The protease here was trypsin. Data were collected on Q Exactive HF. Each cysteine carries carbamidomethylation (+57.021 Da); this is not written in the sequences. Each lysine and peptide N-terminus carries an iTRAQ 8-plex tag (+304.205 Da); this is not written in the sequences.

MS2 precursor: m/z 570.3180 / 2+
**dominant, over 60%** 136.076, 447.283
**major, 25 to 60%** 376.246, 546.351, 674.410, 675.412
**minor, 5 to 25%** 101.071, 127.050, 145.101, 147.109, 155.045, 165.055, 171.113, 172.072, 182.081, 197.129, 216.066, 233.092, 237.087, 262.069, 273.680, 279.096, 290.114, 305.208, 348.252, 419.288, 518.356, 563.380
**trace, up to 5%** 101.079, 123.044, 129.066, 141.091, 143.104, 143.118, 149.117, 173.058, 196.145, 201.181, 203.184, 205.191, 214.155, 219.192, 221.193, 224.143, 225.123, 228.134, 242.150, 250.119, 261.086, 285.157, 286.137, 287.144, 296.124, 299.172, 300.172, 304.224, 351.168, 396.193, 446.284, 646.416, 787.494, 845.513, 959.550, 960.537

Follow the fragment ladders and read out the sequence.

For precursor m/z 570.3180 and charge 2+: neutral mass 1138.621 Da.

Start at 1.007 (a proton) and follow the b series from the N-terminus:
b1 376.246: +375.239 = A with the terminal +304.21
b2 447.283: +71.037 = A
b3 546.351: +99.068 = V
b4 674.410: +128.059 = Q
b5 787.494: +113.084 = L/I
Between the last b ion and the whole peptide (MH+ - H2O): 334.12 = residues not identified by this step

So far the sequence reads AAVQL[334.12 Da], with masses in place of the unread parts. Leu and Ile weigh the same, so both are written L.

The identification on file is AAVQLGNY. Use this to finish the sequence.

334.12: GNY, 334.128 by calculation
Calculated mass 1138.629 Da; observed 1138.621 Da.

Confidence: 99%
Annotated peaks: 447.283 [b2]; 136.076 [imm(Y)]; 376.246 [b1]; 546.351 [b3]; 674.410 [b4]; 101.071 [imm(Q)]; 182.081 [y1]; 518.356 [a3]; 419.288 [a2]; 172.072 [int GN]; 171.113 [int AV]; 279.096 [y2-NH3]; 348.252 [a1]; 646.416 [a4]; 296.124 [y2]; 228.134 [int VQ]; 214.155 [int QL-CO]; 299.172 [int AVQ]; 787.494 [b5]; 242.150 [int QL]; 285.157 [int LGN]; 143.118 [int AV-CO]